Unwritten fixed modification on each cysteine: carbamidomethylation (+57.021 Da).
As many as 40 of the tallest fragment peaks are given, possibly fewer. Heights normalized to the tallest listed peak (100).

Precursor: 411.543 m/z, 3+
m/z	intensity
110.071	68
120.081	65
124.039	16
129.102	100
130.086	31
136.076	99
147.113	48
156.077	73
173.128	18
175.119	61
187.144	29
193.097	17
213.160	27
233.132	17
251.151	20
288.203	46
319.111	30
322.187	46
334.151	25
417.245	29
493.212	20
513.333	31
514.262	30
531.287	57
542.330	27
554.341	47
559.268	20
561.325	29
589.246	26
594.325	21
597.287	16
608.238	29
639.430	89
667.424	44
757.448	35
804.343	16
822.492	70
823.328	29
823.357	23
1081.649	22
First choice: DDKTELNELR
Match probability: 70%
Not ruled out: DDKTEINELR (30%)
Leucine and isoleucine cannot be told apart here.
Neutral mass: 1231.607 Da
Peak assignments, taking the likeliest candidate:
- 175.119: y1+
- 288.203: y2+
- 417.245: y3+
- 514.262: y4-NH3+
- 531.287: y4+
- 589.246: b5+

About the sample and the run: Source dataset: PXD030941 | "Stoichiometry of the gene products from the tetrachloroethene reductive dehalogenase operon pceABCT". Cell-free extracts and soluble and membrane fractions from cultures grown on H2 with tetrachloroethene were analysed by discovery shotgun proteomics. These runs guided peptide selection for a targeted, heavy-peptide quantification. The peptides result from digestion with trypsin. Instrument = Orbitrap Exploris 480.